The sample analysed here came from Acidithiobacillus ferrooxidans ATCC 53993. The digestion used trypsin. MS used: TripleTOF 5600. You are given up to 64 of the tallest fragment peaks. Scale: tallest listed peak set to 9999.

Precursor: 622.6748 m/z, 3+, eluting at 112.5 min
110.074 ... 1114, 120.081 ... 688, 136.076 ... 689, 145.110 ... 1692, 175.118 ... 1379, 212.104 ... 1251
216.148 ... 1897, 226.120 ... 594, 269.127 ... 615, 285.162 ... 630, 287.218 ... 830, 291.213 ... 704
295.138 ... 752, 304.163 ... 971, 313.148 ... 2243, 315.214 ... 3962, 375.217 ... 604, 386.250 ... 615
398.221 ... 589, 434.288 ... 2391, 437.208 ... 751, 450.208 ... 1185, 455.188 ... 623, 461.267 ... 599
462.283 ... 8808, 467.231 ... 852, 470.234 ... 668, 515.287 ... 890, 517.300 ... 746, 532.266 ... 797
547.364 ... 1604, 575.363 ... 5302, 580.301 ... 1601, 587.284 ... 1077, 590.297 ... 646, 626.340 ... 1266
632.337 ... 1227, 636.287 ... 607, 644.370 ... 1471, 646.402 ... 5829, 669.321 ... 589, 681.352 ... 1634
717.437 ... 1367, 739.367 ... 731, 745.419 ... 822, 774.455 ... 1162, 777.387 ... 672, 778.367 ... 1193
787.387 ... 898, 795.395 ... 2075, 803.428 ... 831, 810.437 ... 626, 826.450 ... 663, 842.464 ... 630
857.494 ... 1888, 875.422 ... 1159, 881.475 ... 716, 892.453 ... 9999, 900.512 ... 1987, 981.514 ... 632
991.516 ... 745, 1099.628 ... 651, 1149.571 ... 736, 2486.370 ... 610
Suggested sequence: (itraq4)-AVFIAAGTVPNTIYER
Reliability: 0.99
PTMs: an iTRAQ 4-plex tag on the N-terminus | Mass error: -7.7 ppm | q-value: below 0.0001
Labelled peaks: 120.081 is Imm-F, 136.076 is Imm-Y, 145.110 is cleaved tag, 175.118 is y(1), 212.104 is internal PN, 216.148 is b(1), 287.218 is a(2), 295.138 is internal PNT-H2O, 304.163 is y(2), 313.148 is internal PNT, 315.214 is b(2), 434.288 is a(3), 462.283 is b(3), 467.231 is y(3), 575.363 is b(4), 580.301 is y(4), 646.402 is b(5), 681.352 is y(5), 717.437 is b(6), 774.455 is b(7), 777.387 is y(6)-H2O, 778.367 is y(6)-NH3, 795.395 is y(6), 857.494 is b(8)-H2O, 875.422 is y(7)-NH3, 892.453 is y(7), 991.516 is y(8), 1149.571 is y(10)